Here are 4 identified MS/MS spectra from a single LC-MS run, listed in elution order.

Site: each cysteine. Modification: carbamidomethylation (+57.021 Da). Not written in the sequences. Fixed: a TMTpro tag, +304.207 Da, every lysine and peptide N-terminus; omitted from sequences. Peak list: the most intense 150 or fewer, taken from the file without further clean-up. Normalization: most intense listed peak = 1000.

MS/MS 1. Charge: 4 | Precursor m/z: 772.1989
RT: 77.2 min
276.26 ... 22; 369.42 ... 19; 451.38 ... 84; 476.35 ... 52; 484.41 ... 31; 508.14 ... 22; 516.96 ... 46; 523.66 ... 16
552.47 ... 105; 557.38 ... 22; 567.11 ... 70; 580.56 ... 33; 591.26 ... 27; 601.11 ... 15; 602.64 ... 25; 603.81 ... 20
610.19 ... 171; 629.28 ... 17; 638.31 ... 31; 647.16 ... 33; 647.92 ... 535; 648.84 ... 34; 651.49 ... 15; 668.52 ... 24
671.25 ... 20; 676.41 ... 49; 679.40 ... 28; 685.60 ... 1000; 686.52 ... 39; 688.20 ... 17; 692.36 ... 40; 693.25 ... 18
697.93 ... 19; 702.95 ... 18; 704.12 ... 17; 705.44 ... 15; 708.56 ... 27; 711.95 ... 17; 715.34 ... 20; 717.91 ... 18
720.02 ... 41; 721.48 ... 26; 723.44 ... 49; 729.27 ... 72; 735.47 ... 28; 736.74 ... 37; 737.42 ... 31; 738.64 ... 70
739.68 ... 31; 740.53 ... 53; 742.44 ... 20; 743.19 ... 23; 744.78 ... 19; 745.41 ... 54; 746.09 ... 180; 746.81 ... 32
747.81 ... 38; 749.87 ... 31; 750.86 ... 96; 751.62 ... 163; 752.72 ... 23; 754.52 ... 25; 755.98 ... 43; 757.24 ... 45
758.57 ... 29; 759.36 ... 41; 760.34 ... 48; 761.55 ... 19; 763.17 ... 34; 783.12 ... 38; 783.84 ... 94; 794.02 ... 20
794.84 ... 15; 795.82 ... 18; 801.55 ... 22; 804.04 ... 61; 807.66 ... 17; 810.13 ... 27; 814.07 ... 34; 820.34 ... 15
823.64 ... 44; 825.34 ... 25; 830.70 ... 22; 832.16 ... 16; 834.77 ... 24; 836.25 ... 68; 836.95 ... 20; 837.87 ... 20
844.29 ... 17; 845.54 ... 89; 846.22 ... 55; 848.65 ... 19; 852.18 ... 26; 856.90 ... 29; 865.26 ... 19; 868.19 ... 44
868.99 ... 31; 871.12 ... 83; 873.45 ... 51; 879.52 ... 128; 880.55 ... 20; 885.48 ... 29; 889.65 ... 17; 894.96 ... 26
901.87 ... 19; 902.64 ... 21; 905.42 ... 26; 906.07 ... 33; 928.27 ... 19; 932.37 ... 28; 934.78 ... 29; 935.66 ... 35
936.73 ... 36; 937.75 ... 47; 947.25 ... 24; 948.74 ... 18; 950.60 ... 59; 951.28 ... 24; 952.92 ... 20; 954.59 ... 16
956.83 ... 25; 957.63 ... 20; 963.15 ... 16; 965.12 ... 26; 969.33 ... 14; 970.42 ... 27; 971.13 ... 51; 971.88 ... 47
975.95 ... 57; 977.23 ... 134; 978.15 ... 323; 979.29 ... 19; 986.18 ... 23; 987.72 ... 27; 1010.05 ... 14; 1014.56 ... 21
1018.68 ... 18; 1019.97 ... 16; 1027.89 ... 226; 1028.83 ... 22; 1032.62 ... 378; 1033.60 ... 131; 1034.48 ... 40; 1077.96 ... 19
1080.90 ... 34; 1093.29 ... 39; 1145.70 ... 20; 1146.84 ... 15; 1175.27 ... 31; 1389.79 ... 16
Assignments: 276.26 -> y2 +TR, 476.35 -> y4 +AE, 591.26 -> y5 +D, 1032.62 -> y10, 783.84 -> y19^3, 737.42 -> b1 +K, 647.92 -> b9^3, 1027.89 -> b10^2 +L, 871.12 -> b16^3, 685.60 -> b10^3 or y13-18^2, 1033.60 -> y10 13C
Best match: KTEGKIEELLPGSSIDAETR
Estimated probability: 99%
Lower-ranked matches: none found
Formula: C116[13C]21H232N28[15N]6O44
Monoisotopic mass: 3084.7488 Da
Explained intensity: 33%
Residues the ladder does not order: T2-L9, P11-I15, A17-E18, T19-R20

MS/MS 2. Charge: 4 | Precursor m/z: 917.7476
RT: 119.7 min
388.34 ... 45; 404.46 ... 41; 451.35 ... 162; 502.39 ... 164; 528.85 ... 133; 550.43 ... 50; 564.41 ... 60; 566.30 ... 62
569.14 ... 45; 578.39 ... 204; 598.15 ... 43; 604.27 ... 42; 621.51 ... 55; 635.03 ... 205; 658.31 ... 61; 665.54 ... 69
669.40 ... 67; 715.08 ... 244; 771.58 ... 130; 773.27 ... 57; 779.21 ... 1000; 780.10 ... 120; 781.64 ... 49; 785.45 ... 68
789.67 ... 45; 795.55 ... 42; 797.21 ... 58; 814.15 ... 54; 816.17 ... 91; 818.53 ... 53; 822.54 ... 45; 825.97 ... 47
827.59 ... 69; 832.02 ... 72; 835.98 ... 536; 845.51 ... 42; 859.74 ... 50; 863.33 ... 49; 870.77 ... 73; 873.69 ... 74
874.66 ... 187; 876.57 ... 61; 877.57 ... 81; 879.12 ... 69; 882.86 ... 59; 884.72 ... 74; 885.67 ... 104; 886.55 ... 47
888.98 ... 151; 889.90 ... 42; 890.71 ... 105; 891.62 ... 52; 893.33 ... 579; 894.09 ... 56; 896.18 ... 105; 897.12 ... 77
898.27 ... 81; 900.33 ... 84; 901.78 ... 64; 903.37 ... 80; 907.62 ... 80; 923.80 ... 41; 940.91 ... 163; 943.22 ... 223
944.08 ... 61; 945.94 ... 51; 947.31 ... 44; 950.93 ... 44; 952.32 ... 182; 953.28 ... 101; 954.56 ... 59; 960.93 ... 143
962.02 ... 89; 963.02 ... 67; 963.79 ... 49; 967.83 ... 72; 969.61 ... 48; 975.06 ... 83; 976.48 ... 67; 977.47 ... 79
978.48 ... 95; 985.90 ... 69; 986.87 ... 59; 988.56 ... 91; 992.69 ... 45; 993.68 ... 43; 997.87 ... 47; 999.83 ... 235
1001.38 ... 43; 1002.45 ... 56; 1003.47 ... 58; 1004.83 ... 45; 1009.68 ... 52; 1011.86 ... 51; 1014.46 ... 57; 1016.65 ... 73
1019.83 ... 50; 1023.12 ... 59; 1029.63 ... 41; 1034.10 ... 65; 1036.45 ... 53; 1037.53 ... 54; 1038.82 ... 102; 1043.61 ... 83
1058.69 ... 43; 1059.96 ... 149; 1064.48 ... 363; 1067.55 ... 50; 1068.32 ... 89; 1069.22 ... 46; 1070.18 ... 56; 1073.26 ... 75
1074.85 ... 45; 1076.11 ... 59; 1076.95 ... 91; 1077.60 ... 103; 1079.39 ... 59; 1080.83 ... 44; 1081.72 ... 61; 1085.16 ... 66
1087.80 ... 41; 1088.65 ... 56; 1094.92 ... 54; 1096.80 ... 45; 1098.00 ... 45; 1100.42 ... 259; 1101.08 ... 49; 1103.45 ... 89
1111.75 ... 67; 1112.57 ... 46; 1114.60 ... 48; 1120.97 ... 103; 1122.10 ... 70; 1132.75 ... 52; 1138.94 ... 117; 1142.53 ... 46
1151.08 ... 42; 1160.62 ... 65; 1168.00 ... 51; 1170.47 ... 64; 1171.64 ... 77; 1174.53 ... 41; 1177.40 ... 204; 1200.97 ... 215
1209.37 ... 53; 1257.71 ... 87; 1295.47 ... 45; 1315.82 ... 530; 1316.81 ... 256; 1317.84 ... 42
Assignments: 818.53 -> y8, 988.56 -> y10 +GL, 1315.82 -> y13 +PET, 874.66 -> y14^2 +K, 999.83 -> y16^2 +YS, 1064.48 -> y17^2 +E, 1120.97 -> y18^2 +L, 1200.97 -> y19^2 +C, 528.85 -> b7^2, 578.39 -> b8^2 +V, 635.03 -> b9^2 +L, 715.08 -> b10^2 +C, 771.58 -> b11^2 +L, 835.98 -> b12^2 +E, 960.93 -> b14^2 +YS, 1177.40 -> b15^2 +K, 1316.81 -> y13 13C
Best match: VEAHDAEVLCLEYSKPETGLTLLASASR
Estimated probability: 90%
Lower-ranked matches: none found
Formula: C148[13C]14H265N37[15N]4O52S
Monoisotopic mass: 3666.9424 Da
Explained intensity: 26%
Residues the ladder does not order: V1-E7, Y13-S14, P16-T18, G19-L20, T21-R28

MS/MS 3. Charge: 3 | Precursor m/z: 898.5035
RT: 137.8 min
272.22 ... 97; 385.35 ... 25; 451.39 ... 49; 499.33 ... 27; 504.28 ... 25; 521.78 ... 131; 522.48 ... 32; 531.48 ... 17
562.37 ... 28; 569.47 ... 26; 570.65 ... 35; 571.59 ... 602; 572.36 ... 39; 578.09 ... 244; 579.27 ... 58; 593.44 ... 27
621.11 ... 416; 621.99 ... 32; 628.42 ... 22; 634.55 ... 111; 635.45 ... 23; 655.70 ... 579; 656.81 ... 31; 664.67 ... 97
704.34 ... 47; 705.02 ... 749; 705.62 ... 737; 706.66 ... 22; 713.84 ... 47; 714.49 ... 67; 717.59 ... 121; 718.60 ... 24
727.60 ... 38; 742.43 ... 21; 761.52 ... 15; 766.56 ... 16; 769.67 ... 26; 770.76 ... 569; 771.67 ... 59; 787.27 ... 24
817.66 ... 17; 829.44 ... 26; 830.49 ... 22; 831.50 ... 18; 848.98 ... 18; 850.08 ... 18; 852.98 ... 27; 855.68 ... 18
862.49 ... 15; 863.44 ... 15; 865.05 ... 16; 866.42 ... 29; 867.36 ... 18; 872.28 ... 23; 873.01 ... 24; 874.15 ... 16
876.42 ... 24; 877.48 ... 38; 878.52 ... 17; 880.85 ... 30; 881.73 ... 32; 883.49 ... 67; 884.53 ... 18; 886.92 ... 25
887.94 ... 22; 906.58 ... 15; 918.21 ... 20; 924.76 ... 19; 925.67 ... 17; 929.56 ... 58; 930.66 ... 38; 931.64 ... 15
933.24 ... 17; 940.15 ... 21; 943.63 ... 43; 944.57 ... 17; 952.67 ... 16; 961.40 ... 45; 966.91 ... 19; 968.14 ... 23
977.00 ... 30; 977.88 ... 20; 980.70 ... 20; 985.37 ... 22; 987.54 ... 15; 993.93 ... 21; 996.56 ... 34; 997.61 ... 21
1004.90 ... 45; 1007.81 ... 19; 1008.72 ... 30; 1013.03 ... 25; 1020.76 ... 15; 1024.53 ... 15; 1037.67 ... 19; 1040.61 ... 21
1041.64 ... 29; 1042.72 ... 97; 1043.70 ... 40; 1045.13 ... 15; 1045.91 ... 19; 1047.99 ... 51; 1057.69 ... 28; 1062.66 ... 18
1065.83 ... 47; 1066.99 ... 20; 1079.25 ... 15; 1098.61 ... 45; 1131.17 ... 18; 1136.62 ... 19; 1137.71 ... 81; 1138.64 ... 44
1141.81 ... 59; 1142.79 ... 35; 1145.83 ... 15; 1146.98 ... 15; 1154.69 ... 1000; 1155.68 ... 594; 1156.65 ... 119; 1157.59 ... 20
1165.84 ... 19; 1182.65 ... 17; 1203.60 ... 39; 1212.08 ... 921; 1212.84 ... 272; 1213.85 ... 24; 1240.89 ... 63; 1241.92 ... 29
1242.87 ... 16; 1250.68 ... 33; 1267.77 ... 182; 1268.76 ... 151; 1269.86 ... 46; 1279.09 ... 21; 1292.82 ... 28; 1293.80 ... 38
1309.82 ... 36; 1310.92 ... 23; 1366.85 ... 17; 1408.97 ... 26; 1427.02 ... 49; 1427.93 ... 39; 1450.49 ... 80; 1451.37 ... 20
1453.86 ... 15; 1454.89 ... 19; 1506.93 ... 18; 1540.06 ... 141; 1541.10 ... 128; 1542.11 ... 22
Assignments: 272.22 -> y2 +PR, 385.35 -> y3 +I, 499.33 -> y4 +N, 628.42 -> y5 +E, 742.43 -> y6 +N, 829.44 -> y7 +S, 943.63 -> y8 +N, 1057.69 -> y9 +N, 1154.69 -> y10 +P, 578.09 -> y10^2, 1267.77 -> y11 +I, 634.55 -> y11^2, 1366.85 -> y12 +V, 1453.86 -> y13 +S, 727.60 -> y13^2, 717.59 -> b4, 929.56 -> b6 +PD, 1042.72 -> b7 +L, 1141.81 -> b8 +V, 571.59 -> b8^2, 1240.89 -> b9 +V, 621.11 -> b9^2, 664.67 -> b10^2 +S, 1427.02 -> b11 +V, 1540.06 -> b12 +I, 770.76 -> b12^2, 1212.08 -> b20^2, 1040.61 -> y9-17, 1137.71 -> y10-17, 1408.97 -> b11-18, 705.02 -> b11-18^2, 718.60 -> b4 13C, 930.66 -> b6 13C, 944.57 -> y8 13C, 1043.70 -> b7 13C, 1142.79 -> b8 13C, 1155.68 -> y10 13C, 1241.92 -> b9 13C, 1268.76 -> y11 13C, 1427.93 -> b11 13C, 1541.10 -> b12 13C
Best match: LIGEPDLVVSVIPNNSNENIPR
Estimated probability: 99%
Lower-ranked matches: none found
Formula: C112[13C]7H198N30[15N]2O38
Monoisotopic mass: 2692.4720 Da
Explained intensity: 60%
Residues the ladder does not order: L1-E4, P5-D6, P21-R22

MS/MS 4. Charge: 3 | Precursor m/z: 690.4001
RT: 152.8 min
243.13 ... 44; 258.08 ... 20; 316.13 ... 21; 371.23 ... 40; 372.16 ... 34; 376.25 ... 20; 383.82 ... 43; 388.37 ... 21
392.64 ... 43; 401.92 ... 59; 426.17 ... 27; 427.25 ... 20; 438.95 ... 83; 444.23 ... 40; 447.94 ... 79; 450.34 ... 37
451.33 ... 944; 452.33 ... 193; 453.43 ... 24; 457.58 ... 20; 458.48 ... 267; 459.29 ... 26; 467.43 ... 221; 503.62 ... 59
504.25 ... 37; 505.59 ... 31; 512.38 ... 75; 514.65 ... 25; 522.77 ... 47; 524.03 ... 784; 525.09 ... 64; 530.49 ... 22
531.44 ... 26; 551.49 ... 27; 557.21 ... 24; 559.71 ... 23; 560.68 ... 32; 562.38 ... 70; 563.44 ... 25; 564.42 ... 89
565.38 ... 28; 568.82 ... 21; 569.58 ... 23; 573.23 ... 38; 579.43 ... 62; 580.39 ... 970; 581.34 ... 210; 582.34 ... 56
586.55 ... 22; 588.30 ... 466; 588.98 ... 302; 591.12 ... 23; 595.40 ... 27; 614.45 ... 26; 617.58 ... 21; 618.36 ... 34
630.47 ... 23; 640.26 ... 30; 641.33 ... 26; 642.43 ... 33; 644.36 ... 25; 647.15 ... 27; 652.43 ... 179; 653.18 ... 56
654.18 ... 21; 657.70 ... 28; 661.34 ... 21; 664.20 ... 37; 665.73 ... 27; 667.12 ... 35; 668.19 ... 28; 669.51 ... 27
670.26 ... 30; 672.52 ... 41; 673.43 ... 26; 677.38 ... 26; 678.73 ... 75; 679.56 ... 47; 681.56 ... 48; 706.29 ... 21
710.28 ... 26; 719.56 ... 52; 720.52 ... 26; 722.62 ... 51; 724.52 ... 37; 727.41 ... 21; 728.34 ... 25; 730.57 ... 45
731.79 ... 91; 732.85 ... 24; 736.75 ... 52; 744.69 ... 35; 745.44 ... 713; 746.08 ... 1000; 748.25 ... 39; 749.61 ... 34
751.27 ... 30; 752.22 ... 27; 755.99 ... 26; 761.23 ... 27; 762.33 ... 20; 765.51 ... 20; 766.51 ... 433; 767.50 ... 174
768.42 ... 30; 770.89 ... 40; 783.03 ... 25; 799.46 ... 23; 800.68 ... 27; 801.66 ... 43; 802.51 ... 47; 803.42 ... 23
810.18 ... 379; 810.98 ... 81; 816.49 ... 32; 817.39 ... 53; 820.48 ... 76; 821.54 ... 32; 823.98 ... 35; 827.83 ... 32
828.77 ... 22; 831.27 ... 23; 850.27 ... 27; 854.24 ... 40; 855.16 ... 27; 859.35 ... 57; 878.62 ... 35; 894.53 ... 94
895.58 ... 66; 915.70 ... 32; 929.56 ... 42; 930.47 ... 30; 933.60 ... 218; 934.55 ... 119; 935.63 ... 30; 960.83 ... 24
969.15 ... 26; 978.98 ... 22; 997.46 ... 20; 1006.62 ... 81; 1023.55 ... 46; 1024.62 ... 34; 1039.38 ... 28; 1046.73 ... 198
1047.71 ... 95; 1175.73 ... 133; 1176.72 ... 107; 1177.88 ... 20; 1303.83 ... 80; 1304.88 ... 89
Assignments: 451.33 -> y1 +K, 580.39 -> y2 +E, 766.51 -> y3 +W, 894.53 -> y4 +Q, 1023.55 -> y5 +E, 376.25 -> b1 +A, 618.36 -> b3 +EL, 820.48 -> b5 +TT, 933.60 -> b6 +L, 467.43 -> b6^2, 1046.73 -> b7 +L, 524.03 -> b7^2, 1175.73 -> b8 +E, 588.30 -> b8^2, 1303.83 -> b9 +Q, 652.43 -> b9^2, 745.44 -> b10^2 +W, 810.18 -> b11^2 +E, 1006.62 -> y5-17, 802.51 -> b5-18, 458.48 -> b6-18^2, 452.33 -> y1 13C, 581.34 -> y2 13C, 767.50 -> y3 13C, 803.42 -> b5-18 13C, 821.54 -> b5 13C, 895.58 -> y4 13C, 934.55 -> b6 13C, 1024.62 -> y5 13C, 1047.71 -> b7 13C, 1176.72 -> b8 13C
Best match: AELTTLLEQWEK
Estimated probability: 99%
Lower-ranked matches: none found
Formula: C82[13C]14H155N17[15N]4O28
Monoisotopic mass: 2068.1702 Da
Explained intensity: 58%
Residues the ladder does not order: E2-L3

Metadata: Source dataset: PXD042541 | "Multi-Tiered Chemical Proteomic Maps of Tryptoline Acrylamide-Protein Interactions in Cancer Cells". In terms of species, the sample is from Homo sapiens. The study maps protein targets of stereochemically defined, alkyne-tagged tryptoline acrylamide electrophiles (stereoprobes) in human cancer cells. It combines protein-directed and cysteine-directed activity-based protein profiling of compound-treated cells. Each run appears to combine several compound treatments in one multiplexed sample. Sample details: strain: Ramos; material: cells. The peptides result from digestion with trypsin. MS/MS fragmentation: CID. Fragments were measured at unit resolution, so match them within 0.5 m/z.